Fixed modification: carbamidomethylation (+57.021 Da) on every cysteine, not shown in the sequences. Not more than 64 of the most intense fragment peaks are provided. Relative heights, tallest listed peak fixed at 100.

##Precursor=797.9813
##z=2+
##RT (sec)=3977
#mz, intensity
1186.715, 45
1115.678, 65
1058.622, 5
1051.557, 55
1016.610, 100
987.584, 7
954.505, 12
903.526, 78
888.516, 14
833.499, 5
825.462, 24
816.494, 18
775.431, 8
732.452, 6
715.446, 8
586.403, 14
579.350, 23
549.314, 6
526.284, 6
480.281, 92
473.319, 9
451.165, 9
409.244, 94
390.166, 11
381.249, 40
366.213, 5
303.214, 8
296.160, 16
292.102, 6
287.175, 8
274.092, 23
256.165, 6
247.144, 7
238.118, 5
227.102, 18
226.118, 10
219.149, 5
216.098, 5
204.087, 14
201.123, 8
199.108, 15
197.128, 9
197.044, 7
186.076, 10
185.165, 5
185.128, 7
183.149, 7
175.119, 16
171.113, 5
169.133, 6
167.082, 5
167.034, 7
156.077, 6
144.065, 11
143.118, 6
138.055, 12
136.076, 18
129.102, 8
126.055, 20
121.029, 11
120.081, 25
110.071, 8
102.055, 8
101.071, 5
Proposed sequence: (pyro)-QIALAVLSTELAVRK
Certainty: 0.99
Close rivals: none close
PTMs: cyclisation to pyroglutamate on the N-terminus | Chemical formula: C72H127N19O21 | Theoretical neutral mass: 1593.9454 Da | Mass error: +1.7 ppm | Protein match: Multifunctional protein CAD (CAD, P27708) | Residues: 875-889 | Organism: Homo sapiens | Measured neutral mass: 1593.948 Da
Peak annotations: Q immonium (101.07); E immonium (102.06); y1-H2O (129.10); internal AV-CO (143.12); internal AV (171.11); internal IA (185.13); a2 (197.13); internal LS (201.12); internal ALA (256.17); b3 (296.16); y2 (303.21); a4 (381.25); b4 (409.24); y4 (473.32); b5 (480.28); b6 (579.35); y5 (586.40); y6 (715.45); y7 (816.49); y8 (903.53); y9 (1016.61); y10 (1115.68); y11 (1186.72)

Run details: Organism: Homo sapiens. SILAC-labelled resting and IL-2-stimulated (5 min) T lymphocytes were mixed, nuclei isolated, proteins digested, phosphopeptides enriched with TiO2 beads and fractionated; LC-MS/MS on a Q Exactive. Conditions of this sample: material: T lymphocyte nuclei; silac mix: resting vs IL-2 stimulated 5 min. Peptides were generated by digestion with trypsin. Fragment ions were generated by HCD.